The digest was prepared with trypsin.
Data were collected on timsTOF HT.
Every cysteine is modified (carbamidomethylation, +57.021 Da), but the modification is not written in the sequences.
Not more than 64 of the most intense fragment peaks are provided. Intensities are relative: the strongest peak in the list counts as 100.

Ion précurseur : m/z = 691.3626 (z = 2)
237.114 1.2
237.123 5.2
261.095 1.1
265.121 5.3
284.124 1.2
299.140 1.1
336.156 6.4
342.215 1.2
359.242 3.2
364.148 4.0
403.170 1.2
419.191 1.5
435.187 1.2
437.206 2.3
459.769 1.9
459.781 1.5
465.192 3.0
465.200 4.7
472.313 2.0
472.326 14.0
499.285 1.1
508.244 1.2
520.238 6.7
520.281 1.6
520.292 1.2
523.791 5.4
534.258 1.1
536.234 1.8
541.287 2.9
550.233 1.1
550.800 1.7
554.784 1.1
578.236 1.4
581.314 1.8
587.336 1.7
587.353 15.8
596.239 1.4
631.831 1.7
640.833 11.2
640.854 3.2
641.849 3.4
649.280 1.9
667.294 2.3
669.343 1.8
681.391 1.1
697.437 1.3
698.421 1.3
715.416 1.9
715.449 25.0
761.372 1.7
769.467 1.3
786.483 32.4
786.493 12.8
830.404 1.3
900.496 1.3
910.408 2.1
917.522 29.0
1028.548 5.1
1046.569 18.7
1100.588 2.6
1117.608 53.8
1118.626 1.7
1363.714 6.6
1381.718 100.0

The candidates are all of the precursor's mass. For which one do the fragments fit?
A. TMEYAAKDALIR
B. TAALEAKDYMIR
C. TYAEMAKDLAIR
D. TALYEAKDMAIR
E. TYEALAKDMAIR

C - TYAEMAKDLAIR. Totals of matched b and y ions: 7 for A, 1 for B, 15 for C, 2 for D and 6 for E.

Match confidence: high
Peak assignments: 359.242 = y3, 472.326 = y4, 587.353 = y5, 715.449 = y6, 786.483 = y7, 917.522 = y8, 1046.569 = y9, 523.791 = y9^2, 1117.608 = y10, 640.833 = y11^2, 265.121 = b2, 336.156 = b3, 465.200 = b4, 596.239 = b5, 910.408 = b8, 342.215 = y3-NH3, 697.437 = y6-H2O, 698.421 = y6-NH3, 769.467 = y7-NH3, 900.496 = y8-NH3, 1028.548 = y9-H2O, 1100.588 = y10-NH3, 550.800 = y10-NH3^2, 631.831 = y11-H2O^2, 578.236 = b5-H2O, 237.123 = a2, 437.206 = a4, 1381.718 = parent, 364.148 = YAE internal